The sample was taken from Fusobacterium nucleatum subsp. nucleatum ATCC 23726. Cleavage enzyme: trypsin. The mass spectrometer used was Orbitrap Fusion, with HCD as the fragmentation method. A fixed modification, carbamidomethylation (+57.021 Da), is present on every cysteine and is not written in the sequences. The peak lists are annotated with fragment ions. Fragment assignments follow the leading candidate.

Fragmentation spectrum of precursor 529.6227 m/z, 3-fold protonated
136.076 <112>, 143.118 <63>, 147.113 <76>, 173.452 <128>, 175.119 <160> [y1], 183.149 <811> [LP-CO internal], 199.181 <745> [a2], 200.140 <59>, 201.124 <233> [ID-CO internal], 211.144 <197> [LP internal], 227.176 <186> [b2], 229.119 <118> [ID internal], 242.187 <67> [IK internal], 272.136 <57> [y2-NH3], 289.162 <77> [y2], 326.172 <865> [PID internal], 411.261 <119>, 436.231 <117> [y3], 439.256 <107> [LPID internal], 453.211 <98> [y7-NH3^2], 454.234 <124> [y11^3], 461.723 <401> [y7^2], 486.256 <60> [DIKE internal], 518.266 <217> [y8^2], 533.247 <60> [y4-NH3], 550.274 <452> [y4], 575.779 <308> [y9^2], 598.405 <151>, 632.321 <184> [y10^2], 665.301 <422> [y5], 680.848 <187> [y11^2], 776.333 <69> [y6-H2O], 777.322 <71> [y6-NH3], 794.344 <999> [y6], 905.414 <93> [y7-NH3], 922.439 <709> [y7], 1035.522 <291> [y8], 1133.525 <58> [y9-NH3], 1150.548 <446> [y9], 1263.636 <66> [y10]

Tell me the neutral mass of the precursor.
Neutral mass: 1585.846 Da; formula: (m/z − 1.00728) × 3.

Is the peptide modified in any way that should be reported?
Negative.

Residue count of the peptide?
13 amino acid residues.

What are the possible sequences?
ILPIDIKEDNFNR
Probability: 99%